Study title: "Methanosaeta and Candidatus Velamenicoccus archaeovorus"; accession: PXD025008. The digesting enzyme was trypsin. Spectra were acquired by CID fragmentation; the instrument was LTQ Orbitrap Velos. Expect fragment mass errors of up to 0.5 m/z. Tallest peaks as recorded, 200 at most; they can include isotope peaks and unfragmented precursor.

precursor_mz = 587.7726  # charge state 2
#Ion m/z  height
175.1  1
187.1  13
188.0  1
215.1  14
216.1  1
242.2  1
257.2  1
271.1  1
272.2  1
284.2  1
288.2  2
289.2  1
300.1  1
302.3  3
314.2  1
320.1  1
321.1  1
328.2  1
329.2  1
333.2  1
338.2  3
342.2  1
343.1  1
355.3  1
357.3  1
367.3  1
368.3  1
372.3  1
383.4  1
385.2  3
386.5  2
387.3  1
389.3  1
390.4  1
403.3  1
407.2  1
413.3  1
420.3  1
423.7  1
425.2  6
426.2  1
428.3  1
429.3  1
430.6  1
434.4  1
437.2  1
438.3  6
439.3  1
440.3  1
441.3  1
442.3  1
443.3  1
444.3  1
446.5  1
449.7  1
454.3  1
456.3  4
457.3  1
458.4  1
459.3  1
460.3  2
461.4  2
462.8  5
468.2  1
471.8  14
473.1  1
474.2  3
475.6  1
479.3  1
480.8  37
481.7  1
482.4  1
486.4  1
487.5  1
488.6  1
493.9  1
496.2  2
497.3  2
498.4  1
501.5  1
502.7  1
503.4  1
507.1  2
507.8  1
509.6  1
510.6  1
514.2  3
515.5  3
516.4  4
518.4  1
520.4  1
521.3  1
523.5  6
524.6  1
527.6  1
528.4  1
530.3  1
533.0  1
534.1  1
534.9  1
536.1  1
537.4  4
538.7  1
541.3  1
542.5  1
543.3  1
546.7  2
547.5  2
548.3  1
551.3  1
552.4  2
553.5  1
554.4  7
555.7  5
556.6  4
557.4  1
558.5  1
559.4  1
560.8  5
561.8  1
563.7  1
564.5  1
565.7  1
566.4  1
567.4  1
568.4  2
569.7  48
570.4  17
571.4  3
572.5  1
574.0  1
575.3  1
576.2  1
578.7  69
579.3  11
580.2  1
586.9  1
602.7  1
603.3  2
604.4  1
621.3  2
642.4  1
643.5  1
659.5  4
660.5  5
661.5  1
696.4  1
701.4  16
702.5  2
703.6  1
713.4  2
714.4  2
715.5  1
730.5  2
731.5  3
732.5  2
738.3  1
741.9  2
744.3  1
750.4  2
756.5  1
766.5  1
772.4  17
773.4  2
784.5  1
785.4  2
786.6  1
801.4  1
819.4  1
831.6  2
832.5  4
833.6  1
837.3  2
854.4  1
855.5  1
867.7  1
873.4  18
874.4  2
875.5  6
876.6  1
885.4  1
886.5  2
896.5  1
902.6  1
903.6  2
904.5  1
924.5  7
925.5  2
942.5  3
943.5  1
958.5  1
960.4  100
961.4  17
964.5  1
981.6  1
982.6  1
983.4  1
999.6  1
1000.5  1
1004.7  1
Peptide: TLSTAM[Oxidation]ESYR (confidence 99%)
Mass error: -2.5 ppm
Explained intensity: 55%
Bonds covered: 7 of 9
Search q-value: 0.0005
Precursor neutral mass: 1173.531 Da
Peak assignments: 187.1 a2 | 215.1 b2 | 302.3 b3 | 338.2 y2 | 385.2 b4-H2O | 425.2 y3 | 426.2 y3 13C | 456.3 b5-H2O | 457.3 b5-H2O 13C | 471.8 y8-H2O++ | 474.2 b5 | 480.8 y8++ | 554.4 y4 | 578.7 parent-H2O++ | 701.4 y5 | 702.5 y5 13C | 750.4 b7 | 772.4 y6 | 773.4 y6 13C | 873.4 y7 | 874.4 y7 13C | 942.5 y8-H2O | 943.5 y8-H2O 13C | 960.4 y8 | 961.4 y8 13C